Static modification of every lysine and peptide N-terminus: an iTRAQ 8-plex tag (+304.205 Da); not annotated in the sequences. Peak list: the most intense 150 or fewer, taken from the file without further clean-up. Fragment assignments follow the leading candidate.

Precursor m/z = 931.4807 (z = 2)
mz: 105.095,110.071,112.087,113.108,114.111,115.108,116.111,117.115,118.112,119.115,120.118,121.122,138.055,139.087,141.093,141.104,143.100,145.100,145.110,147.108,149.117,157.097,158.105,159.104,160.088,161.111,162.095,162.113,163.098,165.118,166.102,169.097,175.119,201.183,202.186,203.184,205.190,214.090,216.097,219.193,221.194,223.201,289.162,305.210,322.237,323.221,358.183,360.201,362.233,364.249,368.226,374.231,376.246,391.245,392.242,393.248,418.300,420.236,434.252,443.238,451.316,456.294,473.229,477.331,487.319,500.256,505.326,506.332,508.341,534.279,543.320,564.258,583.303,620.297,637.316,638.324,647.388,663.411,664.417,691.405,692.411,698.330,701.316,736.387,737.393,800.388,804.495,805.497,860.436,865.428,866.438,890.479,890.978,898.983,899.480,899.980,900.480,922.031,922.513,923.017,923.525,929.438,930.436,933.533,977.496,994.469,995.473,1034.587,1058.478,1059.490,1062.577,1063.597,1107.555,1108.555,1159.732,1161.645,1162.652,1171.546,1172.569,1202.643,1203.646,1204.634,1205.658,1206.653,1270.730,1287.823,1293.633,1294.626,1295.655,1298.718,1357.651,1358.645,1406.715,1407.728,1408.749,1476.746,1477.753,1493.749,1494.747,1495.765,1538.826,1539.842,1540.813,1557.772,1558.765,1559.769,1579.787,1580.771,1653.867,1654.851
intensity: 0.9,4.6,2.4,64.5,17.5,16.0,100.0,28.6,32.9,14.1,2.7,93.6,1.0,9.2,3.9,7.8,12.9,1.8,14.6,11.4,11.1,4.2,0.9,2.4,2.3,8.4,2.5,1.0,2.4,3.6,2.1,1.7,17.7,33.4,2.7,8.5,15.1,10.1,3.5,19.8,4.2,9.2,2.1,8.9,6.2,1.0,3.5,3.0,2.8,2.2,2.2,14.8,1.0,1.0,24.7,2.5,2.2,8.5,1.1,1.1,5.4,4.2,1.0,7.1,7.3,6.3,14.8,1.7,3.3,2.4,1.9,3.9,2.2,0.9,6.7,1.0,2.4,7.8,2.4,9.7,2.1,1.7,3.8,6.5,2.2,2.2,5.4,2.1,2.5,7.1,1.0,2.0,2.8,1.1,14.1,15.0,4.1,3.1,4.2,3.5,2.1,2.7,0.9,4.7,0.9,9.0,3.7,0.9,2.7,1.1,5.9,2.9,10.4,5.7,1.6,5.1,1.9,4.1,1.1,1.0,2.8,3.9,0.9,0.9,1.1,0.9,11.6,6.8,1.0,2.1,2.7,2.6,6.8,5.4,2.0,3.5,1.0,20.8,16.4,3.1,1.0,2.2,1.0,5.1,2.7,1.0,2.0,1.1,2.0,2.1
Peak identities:
reporter ion	116.111
reporter ion	121.122
reporter ion	113.108
reporter ion	118.112
reporter ion	117.115
b1	392.242
y1	175.119
reporter ion	114.111
reporter ion	115.108
p-64^2 M+1	899.980
b2	505.326
reporter ion	119.115
p-64^2	899.480
y11-64	1293.633
y10-64	1107.555
b3	691.405
y9-64	994.469
a3	663.411
b2-18	487.319
a2	477.331
y8-64	865.428
y12-64	1406.715
y11-64 M+1	1294.626
y6-64	637.316
y7-64	736.387
y5-64	500.256
b6	1062.577
y10-64 M+1	1108.555
y12-64 M+1	1407.728
b4	804.495
b7	1161.645
b5	933.533
imm(H)	110.071
y10	1171.546
p-64^2 M+2	900.480
y5	564.258
y6	701.316
y9-64 M+1	995.473
y3	360.201
reporter ion	120.118
y9	1058.478
y8	929.438
y11	1357.651
y11 M+1	1358.645
b1 M+1	393.248
imm(R-17)	112.087
a3 M+1	664.417
a1	364.249
y7-64 M+1	737.393
y7	800.388
b8	1298.718
b4 M+1	805.497
b3 M+1	692.411
y2	289.162
b7 M+1	1162.652
b2 M+1	506.332
y4-64	443.238
y9 M+1	1059.490
y8-64 M+1	866.438
y6-64 M+1	638.324
a6	1034.587
y8 M+1	930.436
Best candidate: SLWLEEVHGM(+15.99)ANR
Estimated confidence: very strong, 99%
Molecular formula: C74[13C]7H128N23[15N]O24S
Theoretical neutral mass: 1860.9459 Da
Error: +0.5 ppm
Cleavages seen: 11 of 12
From protein: Aspartate aminotransferase (A0A3Q1GDW7)
Order taken from the database: G9-M10

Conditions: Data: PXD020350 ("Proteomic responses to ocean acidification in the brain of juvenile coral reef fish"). The sample originates from Acanthochromis polyacanthus. Whole brain proteins from AllPrep flow-through, acetone precipitated, urea lysis, trypsin digestion, Sep-Pak desalting, iTRAQ 8-plex labelling of pooled samples, SCX fractionation into 15 fractions, nanoLC-MS/MS on Q Exactive HF, positive mode, top-10 HCD, three technical replicates. Conditions of this sample: material: whole brain; time: juvenile, 5 weeks old; extract: protein, tryptic peptides, SCX fractionated; mixed channels: control and elevated CO2 (short-term, long-term, inter-generational) for sensitive and tolerant parental phenotypes. Proteolytic enzyme: trypsin. Analysis was carried out on Q Exactive HF.